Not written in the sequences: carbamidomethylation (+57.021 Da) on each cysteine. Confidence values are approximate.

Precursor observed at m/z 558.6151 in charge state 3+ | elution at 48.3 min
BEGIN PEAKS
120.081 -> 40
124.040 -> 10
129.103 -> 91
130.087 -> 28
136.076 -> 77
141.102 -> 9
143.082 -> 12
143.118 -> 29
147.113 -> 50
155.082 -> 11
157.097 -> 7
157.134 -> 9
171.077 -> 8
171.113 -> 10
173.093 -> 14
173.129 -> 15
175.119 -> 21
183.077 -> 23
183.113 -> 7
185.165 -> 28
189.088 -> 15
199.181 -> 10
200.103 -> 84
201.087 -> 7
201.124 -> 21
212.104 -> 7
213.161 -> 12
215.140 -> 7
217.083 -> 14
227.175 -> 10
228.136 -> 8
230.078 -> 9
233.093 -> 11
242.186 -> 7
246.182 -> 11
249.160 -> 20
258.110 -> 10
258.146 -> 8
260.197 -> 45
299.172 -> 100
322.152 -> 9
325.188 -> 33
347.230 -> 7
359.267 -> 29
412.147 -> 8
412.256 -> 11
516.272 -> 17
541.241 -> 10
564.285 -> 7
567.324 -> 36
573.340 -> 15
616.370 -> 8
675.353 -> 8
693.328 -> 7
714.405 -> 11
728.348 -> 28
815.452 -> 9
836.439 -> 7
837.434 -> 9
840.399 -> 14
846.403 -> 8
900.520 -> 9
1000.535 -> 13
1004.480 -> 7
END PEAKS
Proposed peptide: EAGIVGM(+15.99)GGATFPSHVK
Confidence: firm, 99%
Also possible: n/a
Precursor error: -0.5 ppm; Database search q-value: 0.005; Measured neutral mass: 1672.823 Da
Explained peaks:
120.081 → Imm-F
129.103 → y1-H2O
130.087 → y1-NH3
147.113 → y1
173.093 → a2
183.077 → b2-H2O
201.087 → b2
246.182 → y2
258.110 → b3
322.152 → internal-PSH
567.324 → y5
714.405 → y6
815.452 → y7
1000.535 → y10

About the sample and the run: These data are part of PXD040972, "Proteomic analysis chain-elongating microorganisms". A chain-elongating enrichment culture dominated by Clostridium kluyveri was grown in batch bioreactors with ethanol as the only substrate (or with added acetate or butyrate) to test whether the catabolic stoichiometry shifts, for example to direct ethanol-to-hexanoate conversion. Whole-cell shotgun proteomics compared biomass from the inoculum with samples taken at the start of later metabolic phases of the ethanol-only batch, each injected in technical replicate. Experimental condition: organism: Clostridium kluyveri-dominated enrichment culture; material: cell pellet; medium: mineral medium. Peptides were produced with trypsin as the protease. The instrument in this experiment was Q Exactive; ions were fragmented by HCD.